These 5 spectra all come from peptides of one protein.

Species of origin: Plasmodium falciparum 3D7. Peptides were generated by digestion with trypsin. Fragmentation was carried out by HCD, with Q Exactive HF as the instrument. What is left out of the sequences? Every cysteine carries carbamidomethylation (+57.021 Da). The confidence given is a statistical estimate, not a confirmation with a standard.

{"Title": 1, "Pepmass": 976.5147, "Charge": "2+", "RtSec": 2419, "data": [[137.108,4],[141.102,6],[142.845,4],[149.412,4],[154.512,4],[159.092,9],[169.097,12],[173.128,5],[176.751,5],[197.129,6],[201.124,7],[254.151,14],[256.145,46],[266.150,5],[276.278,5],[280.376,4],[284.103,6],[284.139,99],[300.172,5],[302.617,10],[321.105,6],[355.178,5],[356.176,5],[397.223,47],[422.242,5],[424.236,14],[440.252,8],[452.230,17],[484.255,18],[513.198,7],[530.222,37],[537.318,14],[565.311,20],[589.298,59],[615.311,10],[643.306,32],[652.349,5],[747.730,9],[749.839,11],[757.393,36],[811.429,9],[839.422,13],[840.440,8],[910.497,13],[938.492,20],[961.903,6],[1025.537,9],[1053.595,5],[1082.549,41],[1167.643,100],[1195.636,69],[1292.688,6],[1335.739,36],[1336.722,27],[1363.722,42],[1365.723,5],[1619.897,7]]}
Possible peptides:
1. DREEIPVVSGIPAPWLSS [0.99]
Explained peaks: 159.092 immonium W | 266.150 internal PAP | 355.178 internal APW | 397.223 internal PWL | 440.252 internal PVVSG | 452.230 internal PAPW | 484.255 internal PWLS | 513.198 b4-NH3+ | 530.222 b4+ | 565.311 internal PAPWL | 589.298 y5+ | 615.311 a5+ | 643.306 b5+ | 652.349 internal PAPWLS | 757.393 y7+ | 811.429 a7+ | 839.422 b7+ | 910.497 y17-NH3++ | 938.492 b8+ | 1025.537 b9+ | 1082.549 b10+ | 1167.643 a11+ | 1195.636 b11+ | 1292.688 b12+ | 1335.739 a13+ | 1363.722 b13+

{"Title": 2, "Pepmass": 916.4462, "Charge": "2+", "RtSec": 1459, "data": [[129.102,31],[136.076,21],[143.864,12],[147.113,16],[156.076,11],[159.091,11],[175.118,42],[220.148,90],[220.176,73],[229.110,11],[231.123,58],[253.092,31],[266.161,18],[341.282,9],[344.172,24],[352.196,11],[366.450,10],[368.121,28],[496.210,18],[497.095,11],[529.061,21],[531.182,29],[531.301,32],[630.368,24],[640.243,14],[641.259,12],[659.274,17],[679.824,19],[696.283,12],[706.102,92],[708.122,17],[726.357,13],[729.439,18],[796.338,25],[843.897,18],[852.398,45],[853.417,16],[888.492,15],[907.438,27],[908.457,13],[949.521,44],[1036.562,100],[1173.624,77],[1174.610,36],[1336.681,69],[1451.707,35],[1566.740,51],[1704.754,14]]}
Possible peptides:
1. KHDDYHSGYVVGLWR [0.99]
Explained peaks: 136.076 immonium Y | 159.091 immonium W | 175.118 y1+ | 253.092 internal HD | 266.161 b2+ | 344.172 y2-NH3+ | 368.121 internal HDD | 496.210 b4+ | 531.182 internal HDDY | 531.301 y4+ | 630.368 y5+ | 641.259 b5-H2O+ | 659.274 b5+ | 726.357 y12++ | 729.439 y6+ | 796.338 b6+ | 843.897 y14-NH3++ | 852.398 y14++ | 907.438 precursor-H2O++ | 949.521 y8+ | 1036.562 y9+ | 1173.624 y10+ | 1336.681 y11+ | 1451.707 y12+ | 1566.740 y13+

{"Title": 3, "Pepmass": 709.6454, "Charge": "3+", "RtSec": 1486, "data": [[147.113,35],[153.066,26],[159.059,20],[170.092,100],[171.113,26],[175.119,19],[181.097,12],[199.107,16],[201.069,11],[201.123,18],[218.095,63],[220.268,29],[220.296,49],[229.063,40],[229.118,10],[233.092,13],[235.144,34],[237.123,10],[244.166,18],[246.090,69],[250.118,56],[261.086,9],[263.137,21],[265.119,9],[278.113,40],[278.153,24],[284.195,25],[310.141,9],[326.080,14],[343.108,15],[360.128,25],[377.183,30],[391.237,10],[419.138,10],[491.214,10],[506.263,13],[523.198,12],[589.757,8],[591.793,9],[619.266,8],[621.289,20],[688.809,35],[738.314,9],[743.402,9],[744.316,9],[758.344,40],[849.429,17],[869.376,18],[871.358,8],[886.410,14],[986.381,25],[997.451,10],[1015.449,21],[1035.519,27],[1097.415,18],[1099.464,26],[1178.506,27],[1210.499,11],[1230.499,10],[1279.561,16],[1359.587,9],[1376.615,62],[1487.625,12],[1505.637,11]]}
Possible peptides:
1. NMNYVEPTYEQHDDIMK [0.99]
Explained peaks: 147.113 y1+ | 171.113 internal PT-CO | 181.097 internal PT-H2O | 199.107 internal PT | 201.123 internal VE-CO | 218.095 a2+ | 229.063 b2-NH3+ | 229.118 internal VE | 235.144 internal YV-CO | 237.123 internal TY-CO | 246.090 b2+ | 250.118 internal NY-CO | 263.137 internal YV | 265.119 internal TY | 278.113 internal NY | 278.153 y2+ | 343.108 b3-NH3+ | 360.128 b3+ | 377.183 internal NYV | 391.237 y3+ | 491.214 internal EPTY | 506.263 y4+ | 523.198 b4+ | 589.757 y9++ | 619.266 internal PTYEQ | 621.289 y5+ | 688.809 y11++ | 758.344 y6+ | 869.376 y7-NH3+ | 886.410 y7+ | 1015.449 y8+ | 1178.506 y9+ | 1279.561 y10+ | 1359.587 y11-NH3+ | 1376.615 y11+

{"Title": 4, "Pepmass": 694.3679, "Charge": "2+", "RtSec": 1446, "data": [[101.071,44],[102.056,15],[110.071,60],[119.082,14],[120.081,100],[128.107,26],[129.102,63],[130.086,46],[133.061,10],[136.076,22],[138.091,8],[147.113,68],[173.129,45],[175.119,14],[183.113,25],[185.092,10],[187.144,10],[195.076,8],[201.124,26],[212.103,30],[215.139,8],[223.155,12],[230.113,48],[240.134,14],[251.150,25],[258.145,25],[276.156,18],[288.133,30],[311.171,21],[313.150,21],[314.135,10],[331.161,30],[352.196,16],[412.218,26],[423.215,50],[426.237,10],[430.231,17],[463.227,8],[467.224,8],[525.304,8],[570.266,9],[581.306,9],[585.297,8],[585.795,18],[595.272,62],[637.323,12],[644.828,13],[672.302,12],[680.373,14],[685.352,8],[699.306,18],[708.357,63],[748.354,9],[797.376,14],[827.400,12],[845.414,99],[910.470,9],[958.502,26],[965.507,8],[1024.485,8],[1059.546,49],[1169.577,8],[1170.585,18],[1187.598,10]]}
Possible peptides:
1. VTQTIHLGDFEK [0.99]
Explained peaks: 101.071 immonium Q | 102.056 immonium E | 110.071 immonium H | 120.081 immonium F | 129.102 y1-H2O+ | 130.086 y1-NH3+ | 147.113 y1+ | 173.129 a2+ | 183.113 b2-H2O+ | 187.144 internal TI-CO | 201.124 b2+ | 212.103 internal TQ-H2O | 215.139 internal TI | 223.155 internal IH-CO | 230.113 internal TQ | 251.150 internal IH | 258.145 y2-H2O+ | 276.156 y2+ | 311.171 b3-H2O+ | 313.150 internal TQT-H2O | 331.161 internal TQT | 352.196 internal TIH | 412.218 b4-H2O+ | 423.215 y7++ | 430.231 b4+ | 525.304 b5-H2O+ | 585.297 y10-H2O++ | 585.795 y10-NH3++ | 595.272 y5+ | 644.828 y11++ | 680.373 b6+ | 685.352 precursor-H2O++ | 708.357 y6+ | 827.400 y7-H2O+ | 845.414 y7+ | 958.502 y8+ | 965.507 b9+ | 1059.546 y9+ | 1170.585 y10-NH3+ | 1187.598 y10+

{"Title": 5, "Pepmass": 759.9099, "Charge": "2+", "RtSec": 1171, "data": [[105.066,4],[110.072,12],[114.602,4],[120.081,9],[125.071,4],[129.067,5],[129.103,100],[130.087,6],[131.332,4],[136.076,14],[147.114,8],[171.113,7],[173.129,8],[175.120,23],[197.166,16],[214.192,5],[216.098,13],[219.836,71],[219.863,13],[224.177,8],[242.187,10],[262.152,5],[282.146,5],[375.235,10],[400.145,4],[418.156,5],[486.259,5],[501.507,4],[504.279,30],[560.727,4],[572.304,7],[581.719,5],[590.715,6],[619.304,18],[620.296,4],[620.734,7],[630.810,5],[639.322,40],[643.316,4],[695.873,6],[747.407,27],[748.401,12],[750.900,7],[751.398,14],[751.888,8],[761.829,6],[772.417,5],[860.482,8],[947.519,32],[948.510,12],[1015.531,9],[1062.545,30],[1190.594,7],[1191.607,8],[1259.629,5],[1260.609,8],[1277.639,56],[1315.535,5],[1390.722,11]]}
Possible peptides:
1. KISQDSIKDELSR [0.99]
Explained peaks: 175.120 y1+ | 214.192 a2+ | 216.098 internal SQ | 224.177 b2-H2O+ | 242.187 b2+ | 262.152 y2+ | 375.235 y3+ | 418.156 internal SQDS | 486.259 internal IKDE | 504.279 y4+ | 572.304 b5+ | 619.304 y5+ | 630.810 y11-NH3++ | 639.322 y11++ | 747.407 y6+ | 750.900 precursor-H2O++ | 751.398 precursor-NH3++ | 772.417 b7+ | 860.482 y7+ | 947.519 y8+ | 1062.545 y9+ | 1190.594 y10+ | 1191.607 y10+ iso1 | 1259.629 y11-H2O+ | 1260.609 y11-NH3+ | 1277.639 y11+ | 1390.722 y12+

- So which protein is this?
  Exported protein 3 (PF3D7_1024800, Q8IJF6).

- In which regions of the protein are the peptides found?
  KISQDSIKDELSR (367-379), VTQTIHLGDFEK (561-572), KHDDYHSGYVVGLWR (628-642), NMNYVEPTYEQHDDIMK (963-979), DREEIPVVSGIPAPWLSS (1447-1464).

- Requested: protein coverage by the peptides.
  The covered part amounts to 75 of 1464 residues (5%).